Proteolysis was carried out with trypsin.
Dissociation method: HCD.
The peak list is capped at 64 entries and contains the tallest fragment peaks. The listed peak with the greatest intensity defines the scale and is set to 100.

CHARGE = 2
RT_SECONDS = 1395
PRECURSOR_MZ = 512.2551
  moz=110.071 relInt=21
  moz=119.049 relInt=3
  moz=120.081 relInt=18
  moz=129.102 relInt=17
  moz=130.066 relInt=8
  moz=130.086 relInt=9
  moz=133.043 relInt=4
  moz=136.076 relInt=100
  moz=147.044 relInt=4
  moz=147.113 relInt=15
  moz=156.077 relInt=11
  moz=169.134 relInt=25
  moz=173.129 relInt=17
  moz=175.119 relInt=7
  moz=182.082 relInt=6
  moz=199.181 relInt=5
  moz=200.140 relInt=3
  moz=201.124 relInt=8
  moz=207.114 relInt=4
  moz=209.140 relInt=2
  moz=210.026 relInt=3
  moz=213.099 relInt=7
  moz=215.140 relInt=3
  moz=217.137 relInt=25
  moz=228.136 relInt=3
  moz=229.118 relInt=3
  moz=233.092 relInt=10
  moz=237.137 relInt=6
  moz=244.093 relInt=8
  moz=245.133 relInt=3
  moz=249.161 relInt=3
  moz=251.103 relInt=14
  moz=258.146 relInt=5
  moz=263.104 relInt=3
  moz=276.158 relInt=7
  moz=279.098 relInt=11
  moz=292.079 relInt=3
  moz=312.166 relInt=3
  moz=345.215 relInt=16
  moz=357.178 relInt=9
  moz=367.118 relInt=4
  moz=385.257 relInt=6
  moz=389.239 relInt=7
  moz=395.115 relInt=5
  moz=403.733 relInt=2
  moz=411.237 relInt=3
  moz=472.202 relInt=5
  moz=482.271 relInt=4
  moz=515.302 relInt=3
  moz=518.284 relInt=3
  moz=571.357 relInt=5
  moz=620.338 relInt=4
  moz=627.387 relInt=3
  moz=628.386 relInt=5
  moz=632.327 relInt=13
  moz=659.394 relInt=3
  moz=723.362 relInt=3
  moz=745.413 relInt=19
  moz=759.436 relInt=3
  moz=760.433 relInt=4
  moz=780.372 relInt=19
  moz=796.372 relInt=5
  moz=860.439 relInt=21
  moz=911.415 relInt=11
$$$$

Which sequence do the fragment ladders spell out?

Taking the precursor at m/z 512.2551 with its charge of 2+, we get a neutral mass of 1022.496 Da.

y series, read from the C-terminus, beginning at water plus a proton (19.018):
y1 147.113: +128.095 = K
y2 276.158: +129.045 = E
y3 389.239: +113.081 = L/I
y4 518.284: +129.045 = E
y5 632.327: +114.043 = N
y6 745.413: +113.086 = L/I
y7 860.439: +115.026 = D
Delta mass, final y ion to intact peptide (MH+): 163.06 = Y

Assigned peptide YDINELEK, theoretical mass 1022.492 Da. These steps cannot tell L from I.

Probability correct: 0.99
Peak annotations: Y immonium = 136.076, y7 = 860.439, y6 = 745.413, y1-H2O = 129.102, y1 = 147.113, a2 = 251.103, y5 = 632.327, b2 = 279.098, y1-NH3 = 130.086, internal INE = 357.178, y3 = 389.239, y2 = 276.158, y2-H2O = 258.146, internal DINE = 472.202, y4 = 518.284